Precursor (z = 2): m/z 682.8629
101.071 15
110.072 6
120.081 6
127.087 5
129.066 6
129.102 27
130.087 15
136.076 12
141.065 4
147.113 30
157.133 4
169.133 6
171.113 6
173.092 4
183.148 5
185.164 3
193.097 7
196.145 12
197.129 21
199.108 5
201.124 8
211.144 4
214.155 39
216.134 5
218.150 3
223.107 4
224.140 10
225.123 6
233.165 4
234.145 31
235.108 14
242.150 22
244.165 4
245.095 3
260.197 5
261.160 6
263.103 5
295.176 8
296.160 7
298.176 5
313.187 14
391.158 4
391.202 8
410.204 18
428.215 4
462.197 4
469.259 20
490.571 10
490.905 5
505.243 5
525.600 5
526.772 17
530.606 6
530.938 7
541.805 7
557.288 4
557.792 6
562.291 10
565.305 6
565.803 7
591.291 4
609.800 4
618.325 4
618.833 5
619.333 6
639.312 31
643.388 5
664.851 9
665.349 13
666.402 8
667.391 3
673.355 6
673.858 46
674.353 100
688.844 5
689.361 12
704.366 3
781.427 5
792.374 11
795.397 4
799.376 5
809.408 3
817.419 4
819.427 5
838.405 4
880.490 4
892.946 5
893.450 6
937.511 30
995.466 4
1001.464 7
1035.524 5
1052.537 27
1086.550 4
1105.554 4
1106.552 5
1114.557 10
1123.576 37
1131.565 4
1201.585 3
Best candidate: QLAN(deam)GVDRYISK
Estimated probability: 99%
Modifications: deamidation on N4; Monoisotopic mass: 1363.7096 Da; Mass error: +1.2 ppm; Explained intensity: 60%; Bond coverage: 8 of 11; Observed mass: 1363.711 Da
Annotation: precursor-NH3++ 674.353 | precursor-H2O++ 673.858 | a2 214.155 | y10 1123.576 | y2 234.145 | y1 147.113 | y8 937.511 | y1-H2O 129.102 | y9 1052.537 | b2 242.150 | y8++ 469.259 | b4-H2O 410.204 | y9++ 526.772 | y1-NH3 130.087 | a1 101.071 | b3 313.187 | Imm-Y 136.076 | b2-H2O 224.140 | b10-NH3 1114.557 | y10++ 562.291 | b3-H2O 295.176 | internal IS 201.124 | b3-NH3 296.160 | b9-NH3 1001.464 | b2-NH3 225.123 | y11++ iso1 619.333 | y2-H2O 216.134 | y11++ 618.833 | y6 781.427 | y10-NH3 1106.552 | b4 428.215 | b8-NH3 838.405 | b10-H2O++ 557.288 | y7 880.490 | b11-NH3 1201.585

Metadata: The sample was taken from Homo sapiens. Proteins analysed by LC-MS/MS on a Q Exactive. Experimental condition: method: Q Exactive, LC-MS/MS. Protein digestion was performed with trypsin. Spectra were acquired by HCD fragmentation.